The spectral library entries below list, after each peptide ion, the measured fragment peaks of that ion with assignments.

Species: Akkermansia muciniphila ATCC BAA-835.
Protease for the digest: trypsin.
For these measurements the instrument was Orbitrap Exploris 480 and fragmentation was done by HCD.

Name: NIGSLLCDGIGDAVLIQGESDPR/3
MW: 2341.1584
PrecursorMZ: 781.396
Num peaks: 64
101.071 6 imm Q
102.055 5 imm E
120.081 13
129.102 16
136.076 3
175.119 6 y1
199.181 6 int(LL-CO)
200.139 18 a2
201.122 5 int(SL)
227.175 5 int(LL)
228.134 10 b2
242.150 6 int(IQ)
247.074 6
272.171 100 y2
354.178 3 b4-H2O
360.159 4
467.262 4 b5-H2O
474.234 5 y4
519.290 5
581.328 4 b6-NH3
598.360 5 b6
603.271 4 y5
615.300 6
660.294 38 y6
683.896 5
684.389 4
770.350 3 y7-H2O
771.318 5 y7-NH3
788.353 32 y7
789.932 4
815.448 4
834.462 13
844.394 4
846.470 4
846.968 4
856.379 4 b9-NH3
867.487 6
871.445 4
873.410 6 b9
874.431 3
901.438 26 y8
910.828 6
944.500 3
950.030 4
950.284 5
950.535 5
959.518 6
975.053 4
975.305 3
982.518 7
986.496 6 b10
1014.523 22 y9
1021.575 5
1044.084 4
1101.569 3
1113.581 5 y10
1136.603 5
1158.548 8 b12
1211.582 5 b13-H2O
1229.579 13 b13
1251.681 3
1311.648 3
1328.653 7 b14
1356.688 4 y13
Probability correct: 0.99

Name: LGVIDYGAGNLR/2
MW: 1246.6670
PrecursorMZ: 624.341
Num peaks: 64
108.726 2
110.071 5
120.081 3
129.102 14 int(GV-CO)
136.076 5 imm Y
143.118 2 a2
157.097 2 int(GV)
169.134 2
171.113 13 b2
175.119 9 y1
185.165 7 int(VI-CO)
197.128 3
201.123 2 int(ID-CO)
204.097 2
213.087 2
213.160 3 int(VI)
225.159 9
229.118 3 int(ID)
242.186 2 a3
270.181 32 b3
286.141 2
288.202 7 y2
328.189 3 int(VID)
339.203 2
354.212 2
355.269 6 a4
371.239 7
375.698 2 y7 2+
383.264 2 b4
385.210 6 int(GVID)
400.215 4
402.241 1 y3
449.202 3 int(IDYG)
459.265 11 y4
470.304 3
498.292 3 b5
530.307 8 y5
548.273 3
570.301 2 y6-NH3
583.393 4
584.385 2
587.326 55 y6
698.416 2
699.828 2
713.829 3
714.316 2
733.363 2 y7-NH3
736.395 2
750.389 64 y7
762.849 2
795.469 5
797.346 2
847.409 2 y8-H2O
848.399 3
849.486 2
865.416 100 y8
956.418 2
960.482 1 b10
961.501 3
978.237 1
978.499 59 y9
1077.559 4 y10
1120.632 2
1134.587 13 y11
Probability correct: 0.99

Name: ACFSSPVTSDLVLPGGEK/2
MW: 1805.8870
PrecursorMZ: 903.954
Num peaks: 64
100.386 10
100.395 35
100.506 11
110.071 14
120.081 35 imm F
129.102 28 y1-H2O
169.134 12 int(PV-CO)
175.119 16
186.123 5
197.128 8 int(PV)
209.092 7
226.118 7
243.146 7
288.201 5
298.176 5 int(PVT)
304.130 5
322.121 10 b3
331.105 6
342.214 6
352.161 10
390.198 5 y4
391.145 9 b4-H2O
460.166 5
478.177 11 b5-H2O
487.251 100 y5
500.233 8 int(PVTSD)
600.334 35 y6
613.318 7 int(PVTSDL)
656.364 20 y13 2+
684.304 7
699.405 9 y7
712.385 11
803.386 6
812.489 9 y8
825.473 11
844.911 5
850.396 10
853.399 9
859.504 7
885.518 14
886.505 14
895.452 6
927.510 8 y9
960.974 5
963.473 11
966.455 7
994.967 9
995.456 8
1014.546 22 y10
1016.425 18
1067.564 5
1100.536 13
1101.018 11
1104.925 5
1115.592 37 y11
1129.509 7
1185.569 6
1190.603 8
1212.113 8
1214.656 9 y12
1242.606 6
1299.613 8
1311.713 63 y13
1398.744 10 y14
Probability correct: 0.99

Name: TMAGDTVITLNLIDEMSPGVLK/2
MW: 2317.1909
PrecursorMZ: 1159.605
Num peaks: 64
120.080 11
129.102 29 y1-H2O
143.117 7
157.097 7 int(GV)
171.113 8
175.119 8
205.100 18 a2
233.095 22 b2
254.149 7 int(PGV)
260.198 10 y2
274.104 7 int(GDT)
304.131 10 b3
327.128 7
373.170 7 int(GDTV)
375.132 14 int(MAGD)
426.199 11
442.266 8 int(ITLN)
444.205 13
458.168 12 b5-H2O
476.179 24 b5
486.241 8
513.340 95 y5
527.250 7
541.205 14
557.294 7
559.218 29 b6-H2O
577.226 21 b6
600.372 40 y6
640.269 22
648.302 11 a7
658.284 46 b7-H2O
676.295 32 b7
688.354 10
731.414 18 y7
771.371 23 b8-H2O
789.380 20 b8
854.413 15
860.461 23 y8
872.418 18 b9-H2O
890.426 11 b9
967.476 8
975.485 49 y9
985.499 10 b10-H2O
1088.566 54 y10
1107.578 8
1141.649 16
1150.098 8
1150.573 13
1153.600 10
1153.923 8
1201.663 29 y11
1202.622 12
1229.647 8
1230.646 14 b12
1298.667 7 y12-NH3
1315.692 78 y12
1321.706 8
1326.657 8
1417.735 8
1428.785 42 y13
1529.827 100 y14
1531.297 16
1642.912 62 y15
1741.977 13 y16
Probability correct: 0.99